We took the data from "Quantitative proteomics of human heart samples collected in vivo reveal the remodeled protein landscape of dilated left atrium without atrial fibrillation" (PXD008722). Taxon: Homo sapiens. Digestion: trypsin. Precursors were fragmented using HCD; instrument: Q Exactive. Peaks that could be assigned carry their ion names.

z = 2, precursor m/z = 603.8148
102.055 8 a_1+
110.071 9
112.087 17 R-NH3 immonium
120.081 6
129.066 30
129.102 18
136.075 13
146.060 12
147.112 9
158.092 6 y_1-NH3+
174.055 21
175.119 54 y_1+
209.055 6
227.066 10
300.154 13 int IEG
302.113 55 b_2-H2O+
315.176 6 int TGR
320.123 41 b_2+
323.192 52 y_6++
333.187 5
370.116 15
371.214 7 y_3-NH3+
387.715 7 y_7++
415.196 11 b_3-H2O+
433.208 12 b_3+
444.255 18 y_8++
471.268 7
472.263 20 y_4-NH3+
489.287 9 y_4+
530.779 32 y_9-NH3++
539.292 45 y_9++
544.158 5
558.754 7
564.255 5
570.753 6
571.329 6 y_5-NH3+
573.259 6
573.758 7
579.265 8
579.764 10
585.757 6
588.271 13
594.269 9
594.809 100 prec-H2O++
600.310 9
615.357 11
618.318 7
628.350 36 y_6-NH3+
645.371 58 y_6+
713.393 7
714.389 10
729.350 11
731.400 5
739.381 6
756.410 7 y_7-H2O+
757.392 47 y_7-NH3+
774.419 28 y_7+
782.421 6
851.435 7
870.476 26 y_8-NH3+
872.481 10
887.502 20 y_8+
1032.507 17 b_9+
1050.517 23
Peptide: EW[+3.9949]IEGVTGRR
How sure: 0.90
Precursor mass error: -0.2 ppm; Backbone bonds with an ion: 6 of 9; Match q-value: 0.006; Taxon: Homo sapiens; Observed mass: 1205.615 Da; Order not fixed by the main ion series: G5-V6, T7-R9